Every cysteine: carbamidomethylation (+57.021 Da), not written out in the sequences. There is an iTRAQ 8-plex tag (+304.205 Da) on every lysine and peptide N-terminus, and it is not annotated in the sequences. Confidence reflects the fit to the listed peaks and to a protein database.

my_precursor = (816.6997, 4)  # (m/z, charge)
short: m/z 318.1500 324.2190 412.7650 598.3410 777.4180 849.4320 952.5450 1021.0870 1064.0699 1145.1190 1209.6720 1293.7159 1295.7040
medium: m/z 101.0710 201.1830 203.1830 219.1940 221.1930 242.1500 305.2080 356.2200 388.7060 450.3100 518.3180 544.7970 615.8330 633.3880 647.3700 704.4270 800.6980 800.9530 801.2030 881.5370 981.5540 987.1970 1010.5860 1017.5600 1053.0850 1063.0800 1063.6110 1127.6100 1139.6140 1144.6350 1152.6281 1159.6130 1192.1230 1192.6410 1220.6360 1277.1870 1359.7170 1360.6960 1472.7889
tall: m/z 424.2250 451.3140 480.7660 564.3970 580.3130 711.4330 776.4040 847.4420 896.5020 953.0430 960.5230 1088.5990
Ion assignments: {"101.0710": "imm(Q)", "242.1500": "internal IQ", "305.2080": "cleaved tag", "324.2190": "y3-CH4SO++", "356.2200": "y3++", "412.7650": "y4++", "451.3140": "y1", "518.3180": "b2", "564.3970": "y2", "647.3700": "b3", "711.4330": "y3", "776.4040": "b4", "800.6980": "precursor-CH4SO++++", "800.9530": "precursor-CH4SO++++ M+1", "801.2030": "precursor-CH4SO++++ M+2", "847.4420": "b5", "881.5370": "y5", "896.5020": "b11++", "953.0430": "b12++", "960.5230": "b6", "981.5540": "b13++", "1010.5860": "y6", "1017.5600": "y12++", "1021.0870": "y13-CH4SO++", "1053.0850": "y13++", "1063.0800": "b14++", "1088.5990": "b7", "1127.6100": "b15++", "1139.6140": "y7", "1152.6281": "y15++", "1159.6130": "b8", "1192.1230": "b16++", "1220.6360": "b17++", "1277.1870": "b18++", "1295.7040": "y9-CH4SO", "1359.7170": "b10", "1472.7889": "y10"}
Match: NVEEAIQAAEKIGYEEGLM(+15.99)IK (confidence 99%)
Mods: oxidation on M19
Formula: C123[13C]21H239N34[15N]3O45S
Matched intensity: 69%
Backbone bonds with an ion: 19 of 20
From protein: Acetyl-coa carboxylase (ACC1, B7G7S4)
Organism: Phaeodactylum tricornutum
Order taken from the database: N1-V2

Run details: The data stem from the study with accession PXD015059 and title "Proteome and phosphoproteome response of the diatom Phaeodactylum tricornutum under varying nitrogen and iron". Sample origin: Phaeodactylum tricornutum. The sample: material: cells. The sample was digested using trypsin. Run on LTQ Orbitrap Velos.